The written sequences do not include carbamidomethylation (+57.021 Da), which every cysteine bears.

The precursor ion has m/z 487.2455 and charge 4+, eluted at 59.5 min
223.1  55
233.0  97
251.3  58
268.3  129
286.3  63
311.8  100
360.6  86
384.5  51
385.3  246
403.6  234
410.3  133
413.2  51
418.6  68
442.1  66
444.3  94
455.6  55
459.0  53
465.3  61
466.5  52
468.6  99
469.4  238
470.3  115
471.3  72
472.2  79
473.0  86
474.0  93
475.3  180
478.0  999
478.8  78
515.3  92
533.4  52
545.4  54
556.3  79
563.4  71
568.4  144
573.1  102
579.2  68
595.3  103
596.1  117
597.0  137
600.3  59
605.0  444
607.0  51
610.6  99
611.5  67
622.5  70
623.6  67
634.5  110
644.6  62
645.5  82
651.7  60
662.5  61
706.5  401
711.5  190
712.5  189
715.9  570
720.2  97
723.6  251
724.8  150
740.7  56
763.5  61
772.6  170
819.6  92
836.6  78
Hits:
#1 EK(+8)IEDDPSHPEYIVTR(+10)	0.98
Elemental formula: C72[13C]12H130N16[15N]6O30
Monoisotopic mass: 1944.9548 Da
Matched intensity: 23%
Bonds covered: 7 of 15
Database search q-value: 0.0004
Protein match: Transcriptional regulatory protein WalR (walR, A6QD57)
Position in protein: 207-222
Neutral mass: 1944.953 Da
Order taken from the database: E1-D5, S8-H9, P10-Y12, T15-R16
Peak labels: 715.9: b12-H2O++, 605.0: y10++, 385.3: y3, 724.8: b12++, 634.5: b11-H2O++, 720.2: y12++ or b6-H2O, 444.3: y7++, 556.3: y9++, 286.3: y2, 662.5: y11++

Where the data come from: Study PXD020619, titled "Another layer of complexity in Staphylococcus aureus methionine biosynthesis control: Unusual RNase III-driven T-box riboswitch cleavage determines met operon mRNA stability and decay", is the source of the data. Derived from Staphylococcus aureus subsp. aureus str. Newman. The proteins had been digested by trypsin. Note that fragmentation was by CID. Low-resolution MS/MS; allow 0.5 m/z on fragment masses.